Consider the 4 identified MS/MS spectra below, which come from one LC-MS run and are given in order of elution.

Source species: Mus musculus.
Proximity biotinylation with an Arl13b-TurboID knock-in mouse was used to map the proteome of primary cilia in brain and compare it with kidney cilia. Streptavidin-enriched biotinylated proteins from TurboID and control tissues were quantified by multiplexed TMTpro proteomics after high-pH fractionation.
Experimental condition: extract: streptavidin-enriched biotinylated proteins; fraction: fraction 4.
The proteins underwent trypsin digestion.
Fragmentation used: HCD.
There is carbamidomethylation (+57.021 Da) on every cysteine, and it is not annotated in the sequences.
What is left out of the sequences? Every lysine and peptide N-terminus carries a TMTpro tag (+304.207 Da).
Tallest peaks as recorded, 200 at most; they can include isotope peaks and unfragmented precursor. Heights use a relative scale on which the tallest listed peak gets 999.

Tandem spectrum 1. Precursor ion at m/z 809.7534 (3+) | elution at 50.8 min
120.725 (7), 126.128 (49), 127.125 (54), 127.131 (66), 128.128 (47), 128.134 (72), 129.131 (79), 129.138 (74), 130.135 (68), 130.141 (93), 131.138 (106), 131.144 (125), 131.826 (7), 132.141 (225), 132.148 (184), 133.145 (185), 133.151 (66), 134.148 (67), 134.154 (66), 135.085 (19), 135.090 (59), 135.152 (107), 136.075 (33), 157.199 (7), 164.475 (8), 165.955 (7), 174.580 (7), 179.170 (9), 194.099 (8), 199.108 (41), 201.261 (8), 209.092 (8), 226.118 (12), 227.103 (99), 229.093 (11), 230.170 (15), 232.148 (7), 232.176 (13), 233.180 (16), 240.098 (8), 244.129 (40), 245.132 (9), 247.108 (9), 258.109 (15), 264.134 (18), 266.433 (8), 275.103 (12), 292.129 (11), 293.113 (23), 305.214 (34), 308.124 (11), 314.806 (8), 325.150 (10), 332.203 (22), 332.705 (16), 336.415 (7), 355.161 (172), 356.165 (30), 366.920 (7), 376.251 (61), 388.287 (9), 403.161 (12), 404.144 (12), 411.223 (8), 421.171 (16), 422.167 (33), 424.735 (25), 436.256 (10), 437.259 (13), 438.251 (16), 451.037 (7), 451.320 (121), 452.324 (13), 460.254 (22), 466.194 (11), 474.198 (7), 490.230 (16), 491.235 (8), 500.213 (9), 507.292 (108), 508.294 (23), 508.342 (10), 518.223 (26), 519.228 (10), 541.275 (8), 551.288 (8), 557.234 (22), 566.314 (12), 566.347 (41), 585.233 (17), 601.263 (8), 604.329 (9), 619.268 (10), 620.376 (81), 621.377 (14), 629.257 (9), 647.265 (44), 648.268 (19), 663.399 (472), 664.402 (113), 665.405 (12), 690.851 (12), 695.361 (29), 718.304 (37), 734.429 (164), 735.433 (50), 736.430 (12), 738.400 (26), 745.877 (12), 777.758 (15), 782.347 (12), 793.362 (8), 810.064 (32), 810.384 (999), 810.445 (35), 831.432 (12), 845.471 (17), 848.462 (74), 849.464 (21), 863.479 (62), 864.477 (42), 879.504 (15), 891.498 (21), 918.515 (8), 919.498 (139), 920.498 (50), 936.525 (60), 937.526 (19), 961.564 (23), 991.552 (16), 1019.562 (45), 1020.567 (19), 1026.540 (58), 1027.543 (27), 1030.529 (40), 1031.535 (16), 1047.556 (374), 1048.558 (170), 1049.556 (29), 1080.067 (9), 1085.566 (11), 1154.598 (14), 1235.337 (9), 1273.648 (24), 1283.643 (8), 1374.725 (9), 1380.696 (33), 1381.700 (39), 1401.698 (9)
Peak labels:
mz,ion
451.32,y1
566.35,y2
663.40,y3
332.20,y3++
863.48,y5
1026.54,y6
1154.60,y7
1283.64,y8
1380.70,y9
690.85,y9++
376.25,b1
507.29,b2
620.38,b3
848.46,b5
919.50,b6
1047.56,b7
1273.65,b9
1401.70,b10
845.47,y5-H2O
745.88,y10-H2O++
831.43,b5-NH3
1030.53,b7-NH3
891.50,a6
1019.56,a7
199.11,internal-PE-CO
209.09,internal-PE-H2O
226.12,internal-QP
227.10,internal-PE
229.09,internal-NN
240.10,internal-EQ-H2O
245.13,internal-ML
258.11,internal-EQ
264.13,internal-QY-CO
275.10,internal-YE-H2O
292.13,internal-QY
293.11,internal-YE
355.16,internal-QPE
403.16,internal-EQY-H2O
421.17,internal-EQY
518.22,internal-PEQY
647.27,internal-PEQYE
718.30,internal-PEQYEA
136.08,immonium Y
305.21,tag ion
126.13,tag reporter
127.13,tag reporter
127.13,tag reporter
128.13,tag reporter
128.13,tag reporter
129.13,tag reporter
129.14,tag reporter
130.14,tag reporter
130.14,tag reporter
131.14,tag reporter
131.14,tag reporter
132.14,tag reporter
132.15,tag reporter
133.15,tag reporter
133.15,tag reporter
134.15,tag reporter
134.15,tag reporter
135.15,tag reporter
332.71,y3++ M+1
356.17,internal-QPE M+1
452.32,y1 M+1
508.29,b2 M+1
519.23,internal-PEQY M+1
621.38,b3 M+1
648.27,internal-PEQYE M+1
664.40,y3 M+1
665.41,y3 M+2
849.46,b5 M+1
864.48,y5 M+1
920.50,b6 M+1
1020.57,a7 M+1
1027.54,y6 M+1
1031.54,b7-NH3 M+1
1048.56,b7 M+1
1049.56,b7 M+2
1381.70,y9 M+1
Possible sequences:
#1 AMLNNAQPEQYEAPDK | secure
Backbone bonds with an ion: 13 of 15
Measured neutral mass: 2426.238 Da

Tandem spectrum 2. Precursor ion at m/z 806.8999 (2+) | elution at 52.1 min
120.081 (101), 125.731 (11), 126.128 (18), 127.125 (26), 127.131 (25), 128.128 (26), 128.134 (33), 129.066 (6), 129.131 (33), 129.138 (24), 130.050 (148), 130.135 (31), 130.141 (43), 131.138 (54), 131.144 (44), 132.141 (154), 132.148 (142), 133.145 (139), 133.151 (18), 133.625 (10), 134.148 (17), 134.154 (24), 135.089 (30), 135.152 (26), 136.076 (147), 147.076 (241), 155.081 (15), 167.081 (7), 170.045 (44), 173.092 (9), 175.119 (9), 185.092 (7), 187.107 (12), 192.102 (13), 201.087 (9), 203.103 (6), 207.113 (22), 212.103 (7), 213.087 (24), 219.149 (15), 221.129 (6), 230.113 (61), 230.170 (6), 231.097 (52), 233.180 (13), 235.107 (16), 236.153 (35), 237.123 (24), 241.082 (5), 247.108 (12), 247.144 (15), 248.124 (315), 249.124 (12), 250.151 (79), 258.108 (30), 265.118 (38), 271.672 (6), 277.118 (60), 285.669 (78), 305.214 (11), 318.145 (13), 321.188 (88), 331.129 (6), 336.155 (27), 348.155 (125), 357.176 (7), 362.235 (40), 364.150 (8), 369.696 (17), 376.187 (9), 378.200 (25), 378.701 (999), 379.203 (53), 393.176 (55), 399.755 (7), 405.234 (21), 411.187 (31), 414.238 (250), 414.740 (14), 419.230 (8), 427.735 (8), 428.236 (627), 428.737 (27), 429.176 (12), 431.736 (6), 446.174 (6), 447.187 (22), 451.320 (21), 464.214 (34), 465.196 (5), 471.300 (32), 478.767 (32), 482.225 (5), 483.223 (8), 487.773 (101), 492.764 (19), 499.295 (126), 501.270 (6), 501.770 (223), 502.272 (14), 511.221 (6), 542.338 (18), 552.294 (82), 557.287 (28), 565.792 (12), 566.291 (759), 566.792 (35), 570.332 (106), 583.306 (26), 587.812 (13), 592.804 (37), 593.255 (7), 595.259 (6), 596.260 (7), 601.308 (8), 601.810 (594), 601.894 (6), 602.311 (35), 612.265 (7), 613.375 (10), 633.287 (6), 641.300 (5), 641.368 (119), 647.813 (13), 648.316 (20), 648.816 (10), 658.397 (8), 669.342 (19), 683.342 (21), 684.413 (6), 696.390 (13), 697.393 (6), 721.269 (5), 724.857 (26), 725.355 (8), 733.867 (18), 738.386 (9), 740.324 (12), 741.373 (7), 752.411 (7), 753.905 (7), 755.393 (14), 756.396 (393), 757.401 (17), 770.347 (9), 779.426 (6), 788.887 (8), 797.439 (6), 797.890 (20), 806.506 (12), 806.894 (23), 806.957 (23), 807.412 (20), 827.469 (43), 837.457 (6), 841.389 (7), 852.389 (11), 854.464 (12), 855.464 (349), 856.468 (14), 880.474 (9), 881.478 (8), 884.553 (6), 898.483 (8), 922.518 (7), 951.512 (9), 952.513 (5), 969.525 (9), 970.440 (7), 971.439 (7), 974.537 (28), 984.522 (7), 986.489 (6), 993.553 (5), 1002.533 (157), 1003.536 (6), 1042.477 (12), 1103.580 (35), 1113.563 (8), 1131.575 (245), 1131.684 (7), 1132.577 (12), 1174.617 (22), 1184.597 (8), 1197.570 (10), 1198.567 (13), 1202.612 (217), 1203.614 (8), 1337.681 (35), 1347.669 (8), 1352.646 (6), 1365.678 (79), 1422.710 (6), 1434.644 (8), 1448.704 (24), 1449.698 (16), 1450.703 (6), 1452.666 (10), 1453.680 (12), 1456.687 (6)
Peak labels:
mz,ion
147.08,y1
248.12,y2
411.19,y3
482.23,y4
362.24,b1
499.30,b2
570.33,b3
641.37,b4
756.40,b5
855.46,b6
428.24,b6++
1002.53,b7
501.77,b7++
1131.58,b8
566.29,b8++
1202.61,b9
601.81,b9++
1365.68,b10
683.34,b10++
733.87,b11++
129.07,y1-H2O
230.11,y2-H2O
231.10,y2-NH3
393.18,y3-H2O
464.21,y4-H2O
465.20,y4-NH3
593.26,y5-H2O
740.32,y6-H2O
738.39,b5-H2O
837.46,b6-H2O
419.23,b6-H2O++
984.52,b7-H2O
492.76,b7-H2O++
1113.56,b8-H2O
557.29,b8-H2O++
1184.60,b9-H2O
592.80,b9-H2O++
1347.67,b10-H2O
1448.70,b11-H2O
724.86,b11-H2O++
471.30,a2
542.34,a3
613.38,a4
827.47,a6
974.54,a7
1103.58,a8
1174.62,a9
1337.68,a10
797.89,prec-H2O++
806.89,prec++
173.09,internal-EA-CO
201.09,internal-EA
207.11,internal-AY-CO
219.15,internal-VF-CO
235.11,internal-AY
237.12,internal-YT-CO
247.11,internal-YT-H2O
247.14,internal-VF
249.12,internal-FE-CO
258.11,internal-AAD
265.12,internal-YT
277.12,internal-FE
318.15,internal-AYT-H2O
336.16,internal-AYT
348.16,internal-FEA
357.18,internal-AADV
364.15,internal-EAY
376.19,internal-VFE
511.22,internal-FEAY
120.08,immonium F
136.08,immonium Y
305.21,tag ion
126.13,tag reporter
127.13,tag reporter
127.13,tag reporter
128.13,tag reporter
128.13,tag reporter
129.13,tag reporter
129.14,tag reporter
130.14,tag reporter
130.14,tag reporter
131.14,tag reporter
131.14,tag reporter
132.14,tag reporter
132.15,tag reporter
133.15,tag reporter
133.15,tag reporter
134.15,tag reporter
134.15,tag reporter
135.15,tag reporter
428.74,b6++ M+1
502.27,b7++ M+1
566.79,b8++ M+1
602.31,b9++ M+1
725.36,b11-H2O++ M+1
757.40,b5 M+1
856.47,b6 M+1
1003.54,b7 M+1
1132.58,b8 M+1
1203.61,b9 M+1
1449.70,b11-H2O M+1
1450.70,b11-H2O M+2
Possible sequences:
#1 GHAADVFEAYTQ | secure
Backbone bonds with an ion: 11 of 11
Measured neutral mass: 1611.785 Da

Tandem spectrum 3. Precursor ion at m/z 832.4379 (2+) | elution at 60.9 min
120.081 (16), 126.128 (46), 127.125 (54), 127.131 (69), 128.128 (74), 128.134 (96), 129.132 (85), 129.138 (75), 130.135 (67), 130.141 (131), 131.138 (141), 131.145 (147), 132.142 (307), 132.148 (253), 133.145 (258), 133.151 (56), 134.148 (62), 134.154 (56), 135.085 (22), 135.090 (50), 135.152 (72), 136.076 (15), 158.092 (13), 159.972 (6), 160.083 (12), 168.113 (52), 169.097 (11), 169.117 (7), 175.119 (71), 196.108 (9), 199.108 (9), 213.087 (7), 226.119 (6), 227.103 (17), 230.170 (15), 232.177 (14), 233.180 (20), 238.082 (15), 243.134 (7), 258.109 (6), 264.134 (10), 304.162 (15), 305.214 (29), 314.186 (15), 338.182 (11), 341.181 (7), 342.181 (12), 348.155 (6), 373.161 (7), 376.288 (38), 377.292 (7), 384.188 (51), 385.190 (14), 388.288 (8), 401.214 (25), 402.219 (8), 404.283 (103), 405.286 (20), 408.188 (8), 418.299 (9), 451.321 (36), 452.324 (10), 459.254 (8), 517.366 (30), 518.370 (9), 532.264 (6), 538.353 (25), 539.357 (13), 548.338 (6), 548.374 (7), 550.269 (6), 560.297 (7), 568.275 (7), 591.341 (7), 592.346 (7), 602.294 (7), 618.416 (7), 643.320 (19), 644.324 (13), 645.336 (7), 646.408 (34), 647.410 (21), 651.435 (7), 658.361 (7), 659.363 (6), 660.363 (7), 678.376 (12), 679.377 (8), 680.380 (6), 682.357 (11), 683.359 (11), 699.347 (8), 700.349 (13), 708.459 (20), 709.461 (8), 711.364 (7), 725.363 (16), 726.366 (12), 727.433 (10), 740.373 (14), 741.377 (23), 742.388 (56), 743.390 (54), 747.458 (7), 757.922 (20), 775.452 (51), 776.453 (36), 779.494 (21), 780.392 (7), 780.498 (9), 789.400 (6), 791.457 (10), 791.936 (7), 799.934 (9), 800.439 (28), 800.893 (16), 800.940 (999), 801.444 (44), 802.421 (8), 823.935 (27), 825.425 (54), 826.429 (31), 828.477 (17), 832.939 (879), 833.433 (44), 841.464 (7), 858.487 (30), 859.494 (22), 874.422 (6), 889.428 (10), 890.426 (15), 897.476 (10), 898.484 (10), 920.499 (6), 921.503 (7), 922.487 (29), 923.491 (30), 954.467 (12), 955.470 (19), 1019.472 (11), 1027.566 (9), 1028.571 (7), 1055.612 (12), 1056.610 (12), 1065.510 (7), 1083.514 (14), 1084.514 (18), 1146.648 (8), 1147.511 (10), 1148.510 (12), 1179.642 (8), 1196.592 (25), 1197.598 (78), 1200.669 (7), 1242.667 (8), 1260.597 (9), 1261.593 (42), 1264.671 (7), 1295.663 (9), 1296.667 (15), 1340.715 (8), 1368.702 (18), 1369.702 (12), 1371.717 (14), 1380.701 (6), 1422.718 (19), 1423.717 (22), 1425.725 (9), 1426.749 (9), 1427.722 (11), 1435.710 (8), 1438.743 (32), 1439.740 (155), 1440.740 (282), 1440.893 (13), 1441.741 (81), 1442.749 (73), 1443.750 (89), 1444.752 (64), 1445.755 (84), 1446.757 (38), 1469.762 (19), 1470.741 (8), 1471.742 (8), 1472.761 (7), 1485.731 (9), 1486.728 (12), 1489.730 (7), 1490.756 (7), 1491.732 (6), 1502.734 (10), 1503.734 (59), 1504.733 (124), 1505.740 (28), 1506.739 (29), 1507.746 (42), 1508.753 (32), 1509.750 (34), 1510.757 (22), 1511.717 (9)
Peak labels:
mz,ion
175.12,y1
304.16,y2
401.21,y3
645.34,y5
742.39,y6
889.43,y7
1147.51,y9
1260.60,y10
404.28,b1
517.37,b2
646.41,b3
775.45,b4
922.49,b5
158.09,y1-NH3
384.19,y3-NH3
725.36,y6-NH3
825.43,y7-CH4SO
954.47,y8-CH4SO
1083.51,y9-CH4SO
1196.59,y10-CH4SO
858.49,b5-CH4SO
1471.74,b10-H2O
376.29,a1
618.42,a3
747.46,a4
800.44,prec-CH4SO++
120.08,immonium F
305.21,tag ion
126.13,tag reporter
127.13,tag reporter
127.13,tag reporter
128.13,tag reporter
128.13,tag reporter
129.13,tag reporter
129.14,tag reporter
130.14,tag reporter
130.14,tag reporter
131.14,tag reporter
131.15,tag reporter
132.14,tag reporter
132.15,tag reporter
133.15,tag reporter
133.15,tag reporter
134.15,tag reporter
134.15,tag reporter
135.15,tag reporter
377.29,a1 M+1
385.19,y3-NH3 M+1
402.22,y3 M+1
405.29,b1 M+1
518.37,b2 M+1
647.41,b3 M+1
726.37,y6-NH3 M+1
743.39,y6 M+1
776.45,b4 M+1
826.43,y7-CH4SO M+1
859.49,b5-CH4SO M+1
923.49,b5 M+1
1084.51,y9-CH4SO M+1
1148.51,y9 M+1
Possible sequences:
#1 VLEEM[Oxidation]PPFPER | secure
Backbone bonds with an ion: 9 of 10
Measured neutral mass: 1662.861 Da

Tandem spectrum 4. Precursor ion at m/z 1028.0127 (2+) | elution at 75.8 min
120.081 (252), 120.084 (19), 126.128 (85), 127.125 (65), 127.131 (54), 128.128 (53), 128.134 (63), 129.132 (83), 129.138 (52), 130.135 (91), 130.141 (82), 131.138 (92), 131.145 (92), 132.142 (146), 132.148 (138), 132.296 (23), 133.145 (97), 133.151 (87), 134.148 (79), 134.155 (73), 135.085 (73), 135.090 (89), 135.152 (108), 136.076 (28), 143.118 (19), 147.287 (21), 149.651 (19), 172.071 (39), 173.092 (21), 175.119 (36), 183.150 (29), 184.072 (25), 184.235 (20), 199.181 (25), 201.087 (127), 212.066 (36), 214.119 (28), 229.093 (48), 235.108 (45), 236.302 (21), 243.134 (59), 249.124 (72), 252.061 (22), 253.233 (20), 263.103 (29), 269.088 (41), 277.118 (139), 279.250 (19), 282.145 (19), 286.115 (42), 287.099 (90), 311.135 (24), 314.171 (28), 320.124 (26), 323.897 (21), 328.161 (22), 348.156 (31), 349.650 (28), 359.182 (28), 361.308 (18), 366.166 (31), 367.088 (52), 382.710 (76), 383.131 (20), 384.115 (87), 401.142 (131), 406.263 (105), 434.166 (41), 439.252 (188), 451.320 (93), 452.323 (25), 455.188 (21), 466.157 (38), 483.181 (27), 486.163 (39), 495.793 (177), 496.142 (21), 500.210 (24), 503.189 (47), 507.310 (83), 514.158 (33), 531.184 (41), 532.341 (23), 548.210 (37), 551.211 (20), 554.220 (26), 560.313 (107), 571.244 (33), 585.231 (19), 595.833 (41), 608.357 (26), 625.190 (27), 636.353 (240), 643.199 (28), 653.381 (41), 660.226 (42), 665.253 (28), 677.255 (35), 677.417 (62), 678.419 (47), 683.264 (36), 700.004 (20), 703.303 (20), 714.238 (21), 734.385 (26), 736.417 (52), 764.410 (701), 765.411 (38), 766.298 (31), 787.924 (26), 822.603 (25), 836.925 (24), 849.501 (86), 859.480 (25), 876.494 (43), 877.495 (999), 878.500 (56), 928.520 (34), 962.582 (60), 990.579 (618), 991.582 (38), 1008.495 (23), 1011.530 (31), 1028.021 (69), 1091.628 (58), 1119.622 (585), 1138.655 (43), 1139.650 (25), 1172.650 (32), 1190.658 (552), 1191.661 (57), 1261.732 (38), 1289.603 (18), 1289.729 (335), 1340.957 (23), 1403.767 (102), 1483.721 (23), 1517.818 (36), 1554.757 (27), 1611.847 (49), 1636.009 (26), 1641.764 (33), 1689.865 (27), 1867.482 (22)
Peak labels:
mz,ion
366.17,y3
766.30,y7
406.26,b1
507.31,b2
636.35,b3
764.41,b4
877.50,b5
990.58,b6
1119.62,b7
1190.66,b8
1289.73,b9
1403.77,b10
1517.82,b11
1689.87,b13
201.09,y2-H2O
348.16,y3-H2O
859.48,b5-H2O
1172.65,b8-H2O
608.36,a3
736.42,a4
849.50,a5
962.58,a6
1091.63,a7
1261.73,a9
1028.02,prec++
172.07,internal-NG
214.12,internal-VN
229.09,internal-NN
235.11,internal-DF-CO
243.13,internal-IE
249.12,internal-FE-CO
263.10,internal-DF
277.12,internal-FE
286.12,internal-NNG
287.10,internal-NGD
314.17,internal-IEA
320.12,internal-GDF
328.16,internal-VNN
401.14,internal-NNGD
434.17,internal-NGDF
120.08,immonium F
126.13,tag reporter
127.13,tag reporter
127.13,tag reporter
128.13,tag reporter
128.13,tag reporter
129.13,tag reporter
129.14,tag reporter
130.14,tag reporter
130.14,tag reporter
131.14,tag reporter
131.15,tag reporter
132.14,tag reporter
132.15,tag reporter
133.15,tag reporter
133.15,tag reporter
134.15,tag reporter
134.16,tag reporter
135.15,tag reporter
765.41,b4 M+1
878.50,b5 M+1
991.58,b6 M+1
1191.66,b8 M+1
Possible sequences:
#1 TTEQLIEAVNNGDFEA | secure
Backbone bonds with an ion: 12 of 15
Measured neutral mass: 2054.011 Da